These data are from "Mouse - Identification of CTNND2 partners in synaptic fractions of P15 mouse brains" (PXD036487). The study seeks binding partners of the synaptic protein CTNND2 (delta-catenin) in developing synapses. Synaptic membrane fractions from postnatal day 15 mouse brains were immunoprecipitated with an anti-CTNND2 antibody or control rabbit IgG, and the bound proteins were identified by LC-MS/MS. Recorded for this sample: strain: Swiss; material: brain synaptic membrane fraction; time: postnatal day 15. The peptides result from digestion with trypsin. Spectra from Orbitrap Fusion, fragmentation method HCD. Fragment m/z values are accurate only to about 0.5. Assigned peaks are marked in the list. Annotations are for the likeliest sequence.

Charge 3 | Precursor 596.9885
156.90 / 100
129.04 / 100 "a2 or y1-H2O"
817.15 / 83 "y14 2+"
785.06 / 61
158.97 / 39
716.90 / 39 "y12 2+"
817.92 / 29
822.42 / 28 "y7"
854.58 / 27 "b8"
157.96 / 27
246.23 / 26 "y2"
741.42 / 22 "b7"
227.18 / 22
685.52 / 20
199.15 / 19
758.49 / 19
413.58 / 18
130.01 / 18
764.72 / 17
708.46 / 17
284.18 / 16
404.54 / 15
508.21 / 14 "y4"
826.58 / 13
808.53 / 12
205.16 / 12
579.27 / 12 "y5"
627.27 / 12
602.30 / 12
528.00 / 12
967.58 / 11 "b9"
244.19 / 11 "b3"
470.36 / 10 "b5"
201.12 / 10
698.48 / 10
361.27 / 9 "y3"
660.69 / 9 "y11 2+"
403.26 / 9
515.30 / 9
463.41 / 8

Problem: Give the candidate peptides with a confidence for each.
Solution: GVSILRDLINEAM[Oxidation]DVK [confident]

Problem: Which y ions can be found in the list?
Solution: y2, y3, y4, y5, y7, y11, y12 and y14.